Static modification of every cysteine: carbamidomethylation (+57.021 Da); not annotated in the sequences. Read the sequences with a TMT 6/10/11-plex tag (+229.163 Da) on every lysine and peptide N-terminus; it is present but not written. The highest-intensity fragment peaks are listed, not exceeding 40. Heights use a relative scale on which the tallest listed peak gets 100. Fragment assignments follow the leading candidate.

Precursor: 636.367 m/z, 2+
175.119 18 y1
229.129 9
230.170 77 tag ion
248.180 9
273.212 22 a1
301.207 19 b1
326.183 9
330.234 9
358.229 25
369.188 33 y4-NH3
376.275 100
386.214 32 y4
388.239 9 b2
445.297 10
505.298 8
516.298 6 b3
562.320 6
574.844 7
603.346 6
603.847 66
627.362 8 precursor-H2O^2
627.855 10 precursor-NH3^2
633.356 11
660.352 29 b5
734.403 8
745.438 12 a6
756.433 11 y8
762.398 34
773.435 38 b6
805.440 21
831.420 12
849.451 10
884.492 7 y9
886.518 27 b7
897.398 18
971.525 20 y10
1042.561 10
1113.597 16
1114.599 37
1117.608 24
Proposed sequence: ASQGSLLPGGR, 99%
Theoretical neutral mass: 1270.7196 Da | Intensity explained: 45% | Bonds covered: 7 of 10 | Protein's organism: Mus musculus

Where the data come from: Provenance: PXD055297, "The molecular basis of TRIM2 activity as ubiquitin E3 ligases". The study's record names Homo sapiens and Mus musculus. Experimental condition: method: TMT isobaric labelling, high pH reversed-phase fractionation, nanoLC-MS/MS DDA; fraction: fraction 10. Protein cleavage by trypsin. Fragmentation by HCD.